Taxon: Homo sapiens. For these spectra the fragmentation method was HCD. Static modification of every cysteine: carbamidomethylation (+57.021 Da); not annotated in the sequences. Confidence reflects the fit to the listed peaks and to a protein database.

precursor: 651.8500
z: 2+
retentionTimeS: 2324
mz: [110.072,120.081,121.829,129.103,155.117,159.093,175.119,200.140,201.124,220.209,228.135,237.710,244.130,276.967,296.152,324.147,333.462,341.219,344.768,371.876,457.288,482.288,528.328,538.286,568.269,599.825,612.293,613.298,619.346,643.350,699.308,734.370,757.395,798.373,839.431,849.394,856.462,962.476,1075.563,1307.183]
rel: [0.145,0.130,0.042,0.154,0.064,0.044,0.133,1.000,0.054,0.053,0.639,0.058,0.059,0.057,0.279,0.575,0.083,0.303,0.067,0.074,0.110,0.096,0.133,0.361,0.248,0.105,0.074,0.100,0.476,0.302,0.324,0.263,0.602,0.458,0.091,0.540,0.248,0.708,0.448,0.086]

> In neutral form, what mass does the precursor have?
With 1.00728 as the proton mass, (m/z − 1.00728) × 2 = 1301.685 Da.

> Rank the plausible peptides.
NILLDDHGHIR
Probability: 99%

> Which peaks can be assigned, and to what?
- 110.07: Imm-H
- 175.12: y1
- 200.14: a2
- 228.14: b2
- 341.22: b3
- 482.29: y4
- 538.29: y9++
- 619.35: y5
- 734.37: y6
- 849.39: y7
- 962.48: y8
- 1075.56: y9

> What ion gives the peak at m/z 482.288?
m/z 482.288 is assigned as y4, that is, the last 4 residues (GHIR), charge 1+.

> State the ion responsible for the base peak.
That peak, m/z 200.140, is a2: the first 2 residues (NI), charge 1+, minus CO.

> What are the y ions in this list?
y1, y4, y5, y6, y7, y8 and y9.